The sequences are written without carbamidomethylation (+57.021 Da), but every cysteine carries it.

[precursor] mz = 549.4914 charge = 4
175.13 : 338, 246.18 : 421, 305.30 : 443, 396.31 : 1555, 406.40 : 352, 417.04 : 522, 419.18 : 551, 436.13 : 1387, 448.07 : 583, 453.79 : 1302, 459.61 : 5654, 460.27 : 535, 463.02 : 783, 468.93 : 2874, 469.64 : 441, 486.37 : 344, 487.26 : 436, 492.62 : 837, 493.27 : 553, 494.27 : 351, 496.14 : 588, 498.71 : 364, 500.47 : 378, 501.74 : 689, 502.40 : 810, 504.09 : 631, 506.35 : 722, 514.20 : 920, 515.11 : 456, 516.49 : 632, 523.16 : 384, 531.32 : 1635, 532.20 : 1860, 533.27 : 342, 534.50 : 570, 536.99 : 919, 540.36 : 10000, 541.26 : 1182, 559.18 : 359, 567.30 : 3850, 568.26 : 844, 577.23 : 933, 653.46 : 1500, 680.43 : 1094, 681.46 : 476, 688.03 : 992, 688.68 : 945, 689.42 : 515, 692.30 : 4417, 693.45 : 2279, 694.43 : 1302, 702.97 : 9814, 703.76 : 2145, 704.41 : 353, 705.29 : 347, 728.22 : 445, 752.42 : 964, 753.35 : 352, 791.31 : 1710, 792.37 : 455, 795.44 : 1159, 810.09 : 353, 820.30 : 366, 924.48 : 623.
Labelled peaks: 448.07 = y_4 | 577.23 = y_5 | 692.30 = y_6 | 791.31 = y_7 | 396.31 = y_7(2+) | 532.20 = y_10(2+) | 567.30 = b_10(2+) | 653.46 = b_12(2+) | 436.13 = b_12(3+) | 702.97 = b_13(2+) | 468.93 = b_13(3+) | 752.42 = b_14(2+) | 810.09 = b_15(2+) | 540.36 = b_15(3+) | 688.03 = b_19(3+) | 559.18 = y_5-H2O | 693.45 = y_6 M+1 | 792.37 = y_7 M+1
Peptide: LKHDDSDNAHDGVVDEKADD
ID confidence: 0.99
Calculated mass: 2193.9410 Da
Share of listed intensity explained: 56%

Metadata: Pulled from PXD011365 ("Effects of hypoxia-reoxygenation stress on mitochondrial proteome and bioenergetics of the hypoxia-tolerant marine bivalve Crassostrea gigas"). Species sampled: Magallana gigas. Experimental condition: material: gill mitochondria; extract: phosphoprotein-enriched mitochondrial proteins. Proteolytic enzyme: trypsin. Fragment m/z values are accurate only to about 0.5.